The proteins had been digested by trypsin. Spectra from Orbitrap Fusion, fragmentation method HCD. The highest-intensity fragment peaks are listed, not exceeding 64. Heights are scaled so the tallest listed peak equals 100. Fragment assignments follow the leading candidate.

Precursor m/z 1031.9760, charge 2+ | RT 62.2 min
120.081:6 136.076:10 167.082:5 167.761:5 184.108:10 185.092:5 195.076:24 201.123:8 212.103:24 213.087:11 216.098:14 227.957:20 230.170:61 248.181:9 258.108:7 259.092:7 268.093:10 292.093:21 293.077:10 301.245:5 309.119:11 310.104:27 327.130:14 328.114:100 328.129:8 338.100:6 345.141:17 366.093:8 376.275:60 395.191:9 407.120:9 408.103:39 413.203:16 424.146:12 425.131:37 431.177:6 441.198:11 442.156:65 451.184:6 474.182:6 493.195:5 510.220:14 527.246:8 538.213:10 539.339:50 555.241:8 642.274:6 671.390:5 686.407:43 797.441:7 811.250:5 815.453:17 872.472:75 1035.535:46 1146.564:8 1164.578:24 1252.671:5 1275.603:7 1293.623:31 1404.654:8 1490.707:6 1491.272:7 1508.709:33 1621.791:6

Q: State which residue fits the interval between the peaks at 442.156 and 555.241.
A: Gap 113.085: leucine or isoleucine (L/I), residue mass 113.084.

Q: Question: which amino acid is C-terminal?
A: That is lysine (K).

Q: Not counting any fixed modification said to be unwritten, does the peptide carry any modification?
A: Yes, modified as follows: a TMT 6/10/11-plex tag on K15.

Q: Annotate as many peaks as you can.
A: immonium F = 120.081; immonium Y = 136.076; a2 = 184.108; internal PD-CO = 185.092; b2-NH3 = 195.076; internal IS = 201.123; b2 = 212.103; internal PD = 213.087; internal SQ = 216.098; cleaved tag = 230.170; internal QE = 258.108; internal EE = 259.092; b3-H2O = 309.119; b3-NH3 = 310.104; b3 = 327.130; internal PDD = 328.114; internal SQE = 345.141; y1 = 376.275; b4-H2O = 424.146; b4-NH3 = 425.131; internal DDIS = 431.177; internal PDDI = 441.198; b4 = 442.156; internal SQEE = 474.182; a5 = 527.246; b5-NH3 = 538.213; y2 = 539.339; b5 = 555.241; b6 = 642.274; y3 = 686.407; y4-H2O = 797.441; y4 = 815.453; y5 = 872.472; y6 = 1035.535; y7-H2O = 1146.564; y7 = 1164.578; y8-H2O = 1275.603; y8 = 1293.623; y9-NH3 = 1404.654; y10-H2O = 1490.707; y10 = 1508.709; y11 = 1621.791

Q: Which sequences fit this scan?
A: NPDDISQEEYGEFYK(+229.16) 0.99

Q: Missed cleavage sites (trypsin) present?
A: No missed sites.

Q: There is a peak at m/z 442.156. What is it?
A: The ion observed at m/z 442.156 is b4. It represents the first 4 residues (NPDD), charge 1+.

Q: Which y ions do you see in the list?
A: y1, y2, y3, y4, y5, y6, y7, y8, y10 and y11.